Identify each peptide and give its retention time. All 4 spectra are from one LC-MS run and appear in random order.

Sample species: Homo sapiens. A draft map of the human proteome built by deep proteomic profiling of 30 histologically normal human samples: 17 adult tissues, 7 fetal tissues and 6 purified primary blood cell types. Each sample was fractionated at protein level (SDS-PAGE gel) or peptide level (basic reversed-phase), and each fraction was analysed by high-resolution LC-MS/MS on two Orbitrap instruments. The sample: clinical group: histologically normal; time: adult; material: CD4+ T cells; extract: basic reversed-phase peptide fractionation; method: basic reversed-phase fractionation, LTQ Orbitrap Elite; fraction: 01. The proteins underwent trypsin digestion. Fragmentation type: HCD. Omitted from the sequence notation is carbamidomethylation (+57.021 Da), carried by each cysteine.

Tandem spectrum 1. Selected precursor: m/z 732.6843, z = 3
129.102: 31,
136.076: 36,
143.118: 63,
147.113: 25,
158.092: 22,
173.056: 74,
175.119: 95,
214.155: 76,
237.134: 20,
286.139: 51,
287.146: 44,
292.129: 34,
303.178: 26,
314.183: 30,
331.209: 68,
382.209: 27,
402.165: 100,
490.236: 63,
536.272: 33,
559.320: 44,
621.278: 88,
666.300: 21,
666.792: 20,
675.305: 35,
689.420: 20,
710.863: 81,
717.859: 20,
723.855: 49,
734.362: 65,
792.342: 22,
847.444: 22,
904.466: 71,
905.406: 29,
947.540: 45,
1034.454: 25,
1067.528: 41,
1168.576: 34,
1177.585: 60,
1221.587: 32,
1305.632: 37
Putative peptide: [Carbamyl]-ELMTHHVHTYGLIMGGSNR
Probability correct: 99%
Marked peaks:
136.076  Y immonium
158.092  y1-NH3
173.056  b1
175.119  y1
237.134  int. HV
286.139  b2
490.236  y5
621.278  y6
666.300  b11-H2O^2
675.305  b11^2
734.362  y7
792.342  b6
847.444  y8
904.466  y9
1067.528  y10
1168.576  y11
1305.632  y12
Eluted at 46.5 min

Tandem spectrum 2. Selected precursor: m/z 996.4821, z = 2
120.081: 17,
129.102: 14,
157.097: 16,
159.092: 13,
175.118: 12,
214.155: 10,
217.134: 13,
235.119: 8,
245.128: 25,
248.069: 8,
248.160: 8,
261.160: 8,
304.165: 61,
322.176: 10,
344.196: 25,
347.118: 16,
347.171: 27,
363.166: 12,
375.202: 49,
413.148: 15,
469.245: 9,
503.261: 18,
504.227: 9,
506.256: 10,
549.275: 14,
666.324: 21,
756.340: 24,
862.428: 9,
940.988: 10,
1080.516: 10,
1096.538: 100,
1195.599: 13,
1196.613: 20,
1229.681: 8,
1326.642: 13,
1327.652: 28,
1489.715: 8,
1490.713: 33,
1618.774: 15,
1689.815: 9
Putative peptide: [Carbamyl]-IFAQYMVPHNLETTER
Probability correct: 99%
Marked peaks:
120.081  F immonium
129.102  a1
157.097  b1
175.118  y1
235.119  int. PH
304.165  b2
347.171  int. FAQ
363.166  int. AQY
375.202  b3
503.261  b4
506.256  y4
666.324  b5
862.428  y7
1096.538  y9
1195.599  y10
1326.642  y11
1489.715  y12
Eluted at 67.9 min

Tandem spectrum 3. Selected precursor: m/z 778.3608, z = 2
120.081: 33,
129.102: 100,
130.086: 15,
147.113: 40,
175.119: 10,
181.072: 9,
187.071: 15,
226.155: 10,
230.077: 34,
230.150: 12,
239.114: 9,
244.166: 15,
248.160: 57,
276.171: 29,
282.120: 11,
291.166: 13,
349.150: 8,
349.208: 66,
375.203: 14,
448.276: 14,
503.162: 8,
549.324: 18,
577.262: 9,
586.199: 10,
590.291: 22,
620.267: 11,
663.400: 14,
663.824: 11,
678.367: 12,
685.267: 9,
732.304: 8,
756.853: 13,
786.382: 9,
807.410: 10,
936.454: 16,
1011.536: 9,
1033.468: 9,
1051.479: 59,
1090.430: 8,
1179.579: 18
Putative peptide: [Carbamyl]-GEFKDEEETVTTK
Probability correct: 99%
Marked peaks:
120.081  F immonium
129.102  y1-H2O
130.086  y1-NH3
147.113  y1
230.077  b2
230.150  y2-H2O
248.160  y2
276.171  int. FK
349.150  a3
349.208  y3
448.276  y4
503.162  int. DEEE
549.324  y5
590.291  y10^2
620.267  b5
663.824  y11^2
678.367  y6
807.410  y7
936.454  y8
1033.468  y9-H2O
1051.479  y9
1090.430  b9-H2O
1179.579  y10
Eluted at 35.5 min

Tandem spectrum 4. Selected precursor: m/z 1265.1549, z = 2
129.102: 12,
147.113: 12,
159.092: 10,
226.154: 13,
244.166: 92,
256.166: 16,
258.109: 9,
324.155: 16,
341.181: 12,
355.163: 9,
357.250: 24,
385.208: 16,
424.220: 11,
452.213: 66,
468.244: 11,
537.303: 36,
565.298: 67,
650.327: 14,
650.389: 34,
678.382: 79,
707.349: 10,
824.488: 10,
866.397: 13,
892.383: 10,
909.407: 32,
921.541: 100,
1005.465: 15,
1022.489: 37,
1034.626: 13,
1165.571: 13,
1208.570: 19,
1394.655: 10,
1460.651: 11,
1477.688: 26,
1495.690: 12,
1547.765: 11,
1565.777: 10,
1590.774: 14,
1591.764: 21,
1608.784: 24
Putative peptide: [Carbamyl]-LVEQHGSDIWWTLPPEQLLPK
Probability correct: 99%
Marked peaks:
129.102  a1
147.113  y1
159.092  W immonium
226.154  y2-H2O
244.166  y2
256.166  b2
258.109  int. EQ
324.155  int. PPE
355.163  int. PEQ
357.250  y3
385.208  b3
452.213  int. PPEQ
468.244  int. PEQL
565.298  int. PPEQL
650.327  b5
678.382  int. PPEQLL
707.349  b6
824.488  y7
892.383  b8-NH3
909.407  b8
921.541  y8
1005.465  b9-NH3
1022.489  b9
1034.626  y9
1208.570  b10
1394.655  b11
1477.688  b12-H2O
1495.690  b12
1590.774  b13-H2O
1591.764  b13-NH3
1608.784  b13
Eluted at 75.3 min